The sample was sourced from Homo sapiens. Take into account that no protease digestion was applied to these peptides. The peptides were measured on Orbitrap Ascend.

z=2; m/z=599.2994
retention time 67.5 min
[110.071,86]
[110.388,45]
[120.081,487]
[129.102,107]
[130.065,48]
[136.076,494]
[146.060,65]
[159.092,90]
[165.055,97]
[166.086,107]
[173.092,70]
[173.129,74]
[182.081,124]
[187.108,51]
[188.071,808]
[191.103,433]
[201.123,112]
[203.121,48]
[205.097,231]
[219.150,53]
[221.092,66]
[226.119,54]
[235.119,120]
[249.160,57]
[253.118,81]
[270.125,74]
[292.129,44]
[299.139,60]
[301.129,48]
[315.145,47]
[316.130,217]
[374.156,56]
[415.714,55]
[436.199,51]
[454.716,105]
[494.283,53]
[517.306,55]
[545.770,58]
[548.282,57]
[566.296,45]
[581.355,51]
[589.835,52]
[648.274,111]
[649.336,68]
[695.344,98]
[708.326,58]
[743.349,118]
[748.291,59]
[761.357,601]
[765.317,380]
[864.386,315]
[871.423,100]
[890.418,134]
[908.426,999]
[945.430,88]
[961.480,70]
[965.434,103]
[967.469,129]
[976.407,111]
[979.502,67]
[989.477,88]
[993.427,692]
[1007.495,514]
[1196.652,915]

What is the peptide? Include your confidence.
HPSNPDLFVTA, probability 0.99

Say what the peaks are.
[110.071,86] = imm(H)
[110.388,45] = none
[120.081,487] = imm(F)
[129.102,107] = none
[130.065,48] = none
[136.076,494] = none
[146.060,65] = none
[159.092,90] = none
[165.055,97] = none
[166.086,107] = none
[173.092,70] = y2-H2O
[173.129,74] = none
[182.081,124] = none
[187.108,51] = none
[188.071,808] = none
[191.103,433] = y2
[201.123,112] = none
[203.121,48] = none
[205.097,231] = none
[219.150,53] = none
[221.092,66] = none
[226.119,54] = none
[235.119,120] = b2
[249.160,57] = none
[253.118,81] = none
[270.125,74] = none
[292.129,44] = none
[299.139,60] = none
[301.129,48] = none
[315.145,47] = none
[316.130,217] = b6-NH3++
[374.156,56] = none
[415.714,55] = none
[436.199,51] = b4
[454.716,105] = b8++
[494.283,53] = none
[517.306,55] = none
[545.770,58] = b10-H2O++
[548.282,57] = none
[566.296,45] = none
[581.355,51] = none
[589.835,52] = none
[648.274,111] = b6
[649.336,68] = none
[695.344,98] = none
[708.326,58] = none
[743.349,118] = b7-H2O
[748.291,59] = none
[761.357,601] = b7
[765.317,380] = none
[864.386,315] = none
[871.423,100] = none
[890.418,134] = b8-H2O
[908.426,999] = b8
[945.430,88] = none
[961.480,70] = none
[965.434,103] = none
[967.469,129] = none
[976.407,111] = none
[979.502,67] = a9
[989.477,88] = b9-H2O
[993.427,692] = none
[1007.495,514] = b9
[1196.652,915] = none

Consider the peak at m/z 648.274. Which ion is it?
The ion observed at m/z 648.274 is b6. It represents the first 6 residues (HPSNPD), charge 1+.

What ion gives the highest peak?
At m/z 908.426 the ion is b8, which denotes the first 8 residues (HPSNPDLF), charge 1+.

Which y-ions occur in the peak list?
y2.

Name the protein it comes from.
THO complex subunit 3 (THOC3, Q96J01), residues 108 to 118.